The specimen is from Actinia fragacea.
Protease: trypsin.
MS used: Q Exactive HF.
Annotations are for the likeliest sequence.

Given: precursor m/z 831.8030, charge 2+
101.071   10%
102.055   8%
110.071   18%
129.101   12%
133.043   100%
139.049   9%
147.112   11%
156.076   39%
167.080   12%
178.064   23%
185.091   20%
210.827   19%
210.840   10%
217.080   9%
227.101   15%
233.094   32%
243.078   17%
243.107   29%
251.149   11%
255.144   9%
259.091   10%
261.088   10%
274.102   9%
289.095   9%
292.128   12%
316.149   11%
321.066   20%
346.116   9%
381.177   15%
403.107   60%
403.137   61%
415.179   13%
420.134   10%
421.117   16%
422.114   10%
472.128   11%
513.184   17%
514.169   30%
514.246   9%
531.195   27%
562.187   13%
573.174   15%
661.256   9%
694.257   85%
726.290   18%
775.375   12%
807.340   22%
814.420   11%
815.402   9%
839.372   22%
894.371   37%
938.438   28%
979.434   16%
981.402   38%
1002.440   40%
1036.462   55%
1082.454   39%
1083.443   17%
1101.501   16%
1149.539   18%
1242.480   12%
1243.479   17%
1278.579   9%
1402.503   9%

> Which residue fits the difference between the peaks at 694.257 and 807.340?
For a gap of 113.083, the match is leucine or isoleucine (L/I), with residue mass 113.084.

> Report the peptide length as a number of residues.
Length: 13 residues.

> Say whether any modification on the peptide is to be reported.
Yes, carbamidomethylation on C3, carbamidomethylation on C4 and carbamidomethylation on C11.

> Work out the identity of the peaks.
101.071: imm Q; 102.055: a1; 110.071: imm H; 133.043: imm C(cam); 156.076: y1; 233.094: a2; 243.078: b2-H2O; 243.107: y2; 261.088: b2; 289.095: int. QC[Carbamidomethyl]; 292.128: int. YQ; 321.066: int. C[Carbamidomethyl]C[Carbamidomethyl]; 403.107: b3-H2O; 403.137: y3; 421.117: b3; 422.114: int. C[Carbamidomethyl]C[Carbamidomethyl]T; 513.184: y4-H2O; 514.169: y4-NH3; 531.195: y4; 694.257: y5; 807.340: y6; 894.371: y7; 981.402: y8; 1082.454: y9; 1242.480: y10; 1243.479: y10+i; 1402.503: y11

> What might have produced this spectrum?
EMC[Carbamidomethyl]C[Carbamidomethyl]TSSIYQC[Carbamidomethyl]SH
Estimated probability: 99%

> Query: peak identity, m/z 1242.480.
m/z 1242.480 is identified as y10, representing the last 10 residues (CTSSIYQCSH), charge 1+.

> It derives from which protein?
Aspartyl aminopeptidase (LOC116295452, A0A6P8HRV8, Actinia tenebrosa), residues 448 to 460.

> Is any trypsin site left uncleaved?
No site was missed.

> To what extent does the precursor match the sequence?
From the calculated m/z, 831.8044, an error of -1.7 ppm follows.